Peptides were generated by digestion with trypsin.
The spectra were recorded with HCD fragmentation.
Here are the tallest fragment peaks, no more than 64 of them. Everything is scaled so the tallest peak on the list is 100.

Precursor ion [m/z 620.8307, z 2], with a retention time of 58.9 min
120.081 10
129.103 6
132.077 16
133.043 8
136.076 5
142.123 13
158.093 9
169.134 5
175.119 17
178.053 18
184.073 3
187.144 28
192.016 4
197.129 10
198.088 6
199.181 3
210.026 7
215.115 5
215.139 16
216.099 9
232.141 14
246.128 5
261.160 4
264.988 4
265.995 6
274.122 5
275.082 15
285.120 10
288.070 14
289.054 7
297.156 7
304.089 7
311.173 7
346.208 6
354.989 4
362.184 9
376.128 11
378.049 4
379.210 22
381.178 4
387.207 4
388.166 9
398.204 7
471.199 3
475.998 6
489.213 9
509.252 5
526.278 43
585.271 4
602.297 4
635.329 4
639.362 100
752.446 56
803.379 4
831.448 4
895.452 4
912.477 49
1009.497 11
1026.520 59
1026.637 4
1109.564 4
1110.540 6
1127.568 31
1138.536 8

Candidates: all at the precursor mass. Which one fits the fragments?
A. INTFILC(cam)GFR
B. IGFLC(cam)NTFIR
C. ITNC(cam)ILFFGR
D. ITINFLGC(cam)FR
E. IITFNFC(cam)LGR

ITNC(cam)ILFFGR, choice C. Totals of matched b and y ions: 4 for A, 2 for B, 12 for C, 4 for D and 3 for E.

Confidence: very high, 99%
Ion assignments: 120.081 Imm-F, 133.043 Imm-C(cam), 158.093 y1-NH3, 175.119 y1, 187.144 a2, 197.129 b2-H2O, 198.088 TN-H2O internal, 215.115 y2-NH3, 215.139 b2, 216.099 TN internal, 232.141 y2, 246.128 C(cam)I-CO internal, 261.160 LF internal, 274.122 C(cam)I internal, 275.082 NC(cam) internal, 311.173 b3-H2O, 362.184 y3-NH3, 376.128 TNC(cam) internal, 379.210 y3, 387.207 C(cam)IL internal, 388.166 NC(cam)I internal, 471.199 b4-H2O, 489.213 b4, 509.252 y4-NH3, 526.278 y4, 585.271 b5-NH3, 602.297 b5, 639.362 y5, 752.446 y6, 895.452 y7-NH3, 912.477 y7, 1009.497 y8-NH3, 1026.520 y8, 1109.564 y9-H2O, 1110.540 y9-NH3, 1127.568 y9